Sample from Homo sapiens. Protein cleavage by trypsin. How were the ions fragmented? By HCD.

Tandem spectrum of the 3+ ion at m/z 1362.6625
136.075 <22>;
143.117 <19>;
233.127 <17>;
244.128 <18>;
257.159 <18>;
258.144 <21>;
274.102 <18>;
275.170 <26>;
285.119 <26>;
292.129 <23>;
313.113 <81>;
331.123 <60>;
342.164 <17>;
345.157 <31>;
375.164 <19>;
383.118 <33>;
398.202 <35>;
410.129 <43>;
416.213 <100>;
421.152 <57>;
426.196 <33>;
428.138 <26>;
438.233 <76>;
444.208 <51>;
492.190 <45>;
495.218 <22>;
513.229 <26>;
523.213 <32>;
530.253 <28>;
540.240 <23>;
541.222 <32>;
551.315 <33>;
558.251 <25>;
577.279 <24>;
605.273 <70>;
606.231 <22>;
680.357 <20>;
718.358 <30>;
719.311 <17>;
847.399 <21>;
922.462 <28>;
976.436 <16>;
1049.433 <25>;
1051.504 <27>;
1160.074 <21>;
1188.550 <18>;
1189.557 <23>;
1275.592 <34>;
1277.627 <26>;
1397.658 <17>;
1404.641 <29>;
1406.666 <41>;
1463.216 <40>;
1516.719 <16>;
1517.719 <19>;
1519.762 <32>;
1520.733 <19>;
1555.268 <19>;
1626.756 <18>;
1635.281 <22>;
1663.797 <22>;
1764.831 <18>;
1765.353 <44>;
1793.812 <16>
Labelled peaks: immonium Y (136.075); DK internal (244.128); y2-H2O (257.159); y2-NH3 (258.144); b3 (274.102); y2 (275.170); YQ internal (292.129); b4-H2O (313.113); b4 (331.123); C(+57.02)AL internal (345.157); NPY internal (375.164); a5 (416.213); PYC(+57.02) internal (421.152); b5-H2O (426.196); y3 (438.233); b5 (444.208); PYC(+57.02)A internal (492.190); a6 (530.253); b6-H2O (540.240); b6-NH3 (541.222); y4 (551.315); b6 (558.251); PYC(+57.02)AL internal (605.273); y5 (680.357); PYC(+57.02)ALI internal (718.358); y7 (922.462); b10 (1049.433); y8 (1051.504); y19^2 (1160.074); y9 (1188.550); y9 iso1 (1189.557); b12 (1275.592); b25-NH3^2 (1397.658); b13 (1404.641); y12 (1516.719); y12 iso1 (1517.719); y13 (1663.797); y29^2 (1764.831)
ID: N(+0.98)GTGINPYC(+57.02)ALIEEAYGLDKIEFLQSHENQEIYQK (99%)
Mods: deamidation on N1 and carbamidomethylation on C9; Molecular formula: C181H273N45O61S; Error: +7.2 ppm; From protein: Importin subunit alpha-5 (KPNA1, P52294); Position in protein: 461-495; Species: Homo sapiens; Neutral mass: 4084.966 Da; Residues the ladder does not order: N1-T3, P7-A10, E14-Y16, G17-E22, L24-S26, N29-Q30, Q34-K35